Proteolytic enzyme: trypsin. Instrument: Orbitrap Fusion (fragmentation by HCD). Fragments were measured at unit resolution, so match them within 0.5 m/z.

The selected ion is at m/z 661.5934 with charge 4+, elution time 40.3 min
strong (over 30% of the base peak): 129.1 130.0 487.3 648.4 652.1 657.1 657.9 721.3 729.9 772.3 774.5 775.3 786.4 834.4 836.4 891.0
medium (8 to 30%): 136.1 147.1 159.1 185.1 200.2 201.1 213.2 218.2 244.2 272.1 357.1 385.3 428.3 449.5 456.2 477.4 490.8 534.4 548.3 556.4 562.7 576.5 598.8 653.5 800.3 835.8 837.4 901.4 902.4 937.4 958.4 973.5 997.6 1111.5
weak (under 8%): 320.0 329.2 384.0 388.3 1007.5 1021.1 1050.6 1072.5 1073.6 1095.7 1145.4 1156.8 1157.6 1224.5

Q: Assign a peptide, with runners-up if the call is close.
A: SAVRTGISEGHTVYIVHDGFEGLAK
How sure: confident

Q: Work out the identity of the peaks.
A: 129.1 [y(1)-H2O], 136.1 [immonium Y], 147.1 [y(1)], 159.1 [b(2)], 200.2 [y(2)-H2O], 201.1 [y(2)-NH3], 218.2 [y(2)], 388.3 [y(4)], 548.3 [b(11)^2], 562.7 [y(15)^3], 598.8 [b(12)^2], 648.4 [b(13)^2], 657.1 [precursor-H2O^4], 721.3 [y(7)], 729.9 [b(14)^2], 786.4 [b(15)^2], 835.8 [b(16)^2], 836.4 [y(8)], 837.4 [y(8)+i], 901.4 [b(9)], 902.4 [b(9)+i], 958.4 [b(10)], 973.5 [y(9)], 1072.5 [y(10)], 1073.6 [y(10)+i], 1095.7 [b(11)], 1156.8 [b(22)^2]

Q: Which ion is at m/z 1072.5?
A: m/z 1072.5 = y(10); the last 10 residues (VHDGFEGLAK), charge 1+.

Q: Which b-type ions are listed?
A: b2, b9, b10, b11, b12, b13, b14, b15, b16 and b22.

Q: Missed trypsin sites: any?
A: Cleavage was missed after R4, for a total of 1.